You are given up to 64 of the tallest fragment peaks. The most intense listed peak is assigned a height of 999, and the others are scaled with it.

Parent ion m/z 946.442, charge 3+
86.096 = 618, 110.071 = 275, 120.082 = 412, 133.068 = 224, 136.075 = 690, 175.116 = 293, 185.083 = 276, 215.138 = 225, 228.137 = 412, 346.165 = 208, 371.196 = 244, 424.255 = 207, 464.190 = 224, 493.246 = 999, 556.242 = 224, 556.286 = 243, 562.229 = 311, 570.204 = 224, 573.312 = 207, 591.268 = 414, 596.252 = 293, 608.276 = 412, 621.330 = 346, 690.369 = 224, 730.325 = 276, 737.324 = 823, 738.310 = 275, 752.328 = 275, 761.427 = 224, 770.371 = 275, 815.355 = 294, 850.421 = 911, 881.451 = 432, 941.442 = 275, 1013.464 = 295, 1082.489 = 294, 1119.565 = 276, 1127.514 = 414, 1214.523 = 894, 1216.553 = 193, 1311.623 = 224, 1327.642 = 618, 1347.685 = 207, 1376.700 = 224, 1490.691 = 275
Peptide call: VTYGSFDYTSLLYLSNYLEDFGGGR (confidence 90%)
Mods: none; Molecular formula: C131H185N29O42; Calculated monoisotopic mass: 2836.3232 Da; Bonds covered: 10 of 24; Protein: 2-oxoglutarate and iron-dependent oxygenase domain-containing protein 3 (OGFOD3, Q6PK18); Precursor neutral mass: 2836.304 Da; Residues whose order the peaks leave open: V1-L12, F21-G24
Assigned peaks:
86.096 = 618 = Imm-L/I, 110.071 = 275 = ?, 120.082 = 412 = Imm-F, 133.068 = 224 = ?, 136.075 = 690 = Imm-Y, 175.116 = 293 = y_1, 185.083 = 276 = ?, 215.138 = 225 = ?, 228.137 = 412 = ?, 346.165 = 208 = ?, 371.196 = 244 = ?, 424.255 = 207 = ?, 464.190 = 224 = ?, 493.246 = 999 = y_5, 556.242 = 224 = ?, 556.286 = 243 = ?, 562.229 = 311 = ?, 570.204 = 224 = ?, 573.312 = 207 = ?, 591.268 = 414 = ?, 596.252 = 293 = ?, 608.276 = 412 = y_6, 621.330 = 346 = ?, 690.369 = 224 = ?, 730.325 = 276 = ?, 737.324 = 823 = y_7, 738.310 = 275 = ?, 752.328 = 275 = b_7-H2O, 761.427 = 224 = ?, 770.371 = 275 = ?, 815.355 = 294 = ?, 850.421 = 911 = y_8, 881.451 = 432 = ?, 941.442 = 275 = ?, 1013.464 = 295 = y_9, 1082.489 = 294 = ?, 1119.565 = 276 = ?, 1127.514 = 414 = y_10, 1214.523 = 894 = y_11, 1216.553 = 193 = b_11-H2O, 1311.623 = 224 = ?, 1327.642 = 618 = y_12, 1347.685 = 207 = ?, 1376.700 = 224 = ?, 1490.691 = 275 = y_13

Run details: The sample analysed here came from Homo sapiens. Proteins were digested with trypsin. Which instrument? TripleTOF 5600.